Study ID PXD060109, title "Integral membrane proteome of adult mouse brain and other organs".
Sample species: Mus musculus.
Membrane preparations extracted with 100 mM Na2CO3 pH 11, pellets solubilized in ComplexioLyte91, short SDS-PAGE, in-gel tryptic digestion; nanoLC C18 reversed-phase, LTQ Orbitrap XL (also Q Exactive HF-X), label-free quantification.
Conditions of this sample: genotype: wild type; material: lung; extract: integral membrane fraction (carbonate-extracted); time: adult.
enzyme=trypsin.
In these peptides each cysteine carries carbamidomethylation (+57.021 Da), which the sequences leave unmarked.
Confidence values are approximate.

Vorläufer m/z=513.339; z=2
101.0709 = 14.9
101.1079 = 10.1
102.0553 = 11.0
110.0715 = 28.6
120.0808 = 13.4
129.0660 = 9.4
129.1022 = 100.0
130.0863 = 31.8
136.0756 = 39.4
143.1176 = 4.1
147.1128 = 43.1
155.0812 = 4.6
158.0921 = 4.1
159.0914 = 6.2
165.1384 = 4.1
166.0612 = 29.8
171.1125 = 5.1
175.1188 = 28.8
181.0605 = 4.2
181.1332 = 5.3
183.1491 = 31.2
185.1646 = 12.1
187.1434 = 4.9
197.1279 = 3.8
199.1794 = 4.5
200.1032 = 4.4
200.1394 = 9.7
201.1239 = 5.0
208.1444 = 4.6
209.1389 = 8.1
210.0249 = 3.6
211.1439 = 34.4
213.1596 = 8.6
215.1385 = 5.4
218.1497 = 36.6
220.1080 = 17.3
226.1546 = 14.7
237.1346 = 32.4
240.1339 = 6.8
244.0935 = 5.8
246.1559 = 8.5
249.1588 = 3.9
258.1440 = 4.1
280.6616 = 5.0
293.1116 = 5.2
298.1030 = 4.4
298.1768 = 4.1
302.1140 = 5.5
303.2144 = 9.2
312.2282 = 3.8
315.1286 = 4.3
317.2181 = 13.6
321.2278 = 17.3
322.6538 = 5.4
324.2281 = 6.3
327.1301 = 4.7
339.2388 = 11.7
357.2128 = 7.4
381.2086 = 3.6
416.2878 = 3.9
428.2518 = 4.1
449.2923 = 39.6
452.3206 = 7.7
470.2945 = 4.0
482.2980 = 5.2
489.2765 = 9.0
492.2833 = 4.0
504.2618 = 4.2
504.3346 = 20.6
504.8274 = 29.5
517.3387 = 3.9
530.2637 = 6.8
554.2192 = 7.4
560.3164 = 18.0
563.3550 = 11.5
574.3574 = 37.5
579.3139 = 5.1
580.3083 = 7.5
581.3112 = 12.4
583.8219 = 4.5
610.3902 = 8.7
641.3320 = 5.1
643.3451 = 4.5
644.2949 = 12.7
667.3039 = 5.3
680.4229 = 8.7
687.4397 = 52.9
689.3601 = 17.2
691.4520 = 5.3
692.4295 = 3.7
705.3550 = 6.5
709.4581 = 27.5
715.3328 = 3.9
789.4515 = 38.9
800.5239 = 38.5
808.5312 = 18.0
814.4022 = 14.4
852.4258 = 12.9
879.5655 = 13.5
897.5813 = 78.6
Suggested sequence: KPLIGTVVAK
Certainty: 0.99
Modifications: none
Intensity explained: 56%
Cleavages seen: 9 of 9
Source protein: Cadherin-5 (Cdh5, P55284)
Protein's organism: Mus musculus
Measured neutral mass: 1024.663 Da
Order not shown by the fragments: none
Assignments: 101.1079 a_1, 129.1022 y_1-H2O, 130.0863 y_1-NH3, 143.1176 internal-IG-CO, 147.1128 y_1, 171.1125 internal-IG, 183.1491 internal-PL-CO, 200.1394 y_2-H2O, 201.1239 y_2-NH3, 208.1444 b_2-H2O, 211.1439 internal-PL, 218.1497 y_2, 226.1546 b_2, 240.1339 internal-GTV-H2O, 258.1440 internal-GTV, 317.2181 y_3, 321.2278 b_3-H2O, 324.2281 internal-PLI, 339.2388 b_3, 357.2128 internal-GTVV, 416.2878 y_4, 449.2923 y_9++, 452.3206 b_4, 482.2980 internal-PLIGT, 504.3346 precursor-H2O++, 504.8274 precursor-NH3++, 517.3387 y_5, 574.3574 y_6, 610.3902 b_6, 687.4397 y_7, 691.4520 b_7-H2O, 692.4295 b_7-NH3, 709.4581 b_7, 800.5239 y_8, 808.5312 b_8, 879.5655 b_9, 897.5813 y_9
Apparently also in the isolation window: QDAQELYEAGEKR (3+), giving 175.1188 y_1, 244.0935 b_2, 303.2144 y_2, 315.1286 b_3, 489.2765 y_4, 560.3164 y_5, 689.3601 y_6, 852.4258 y_7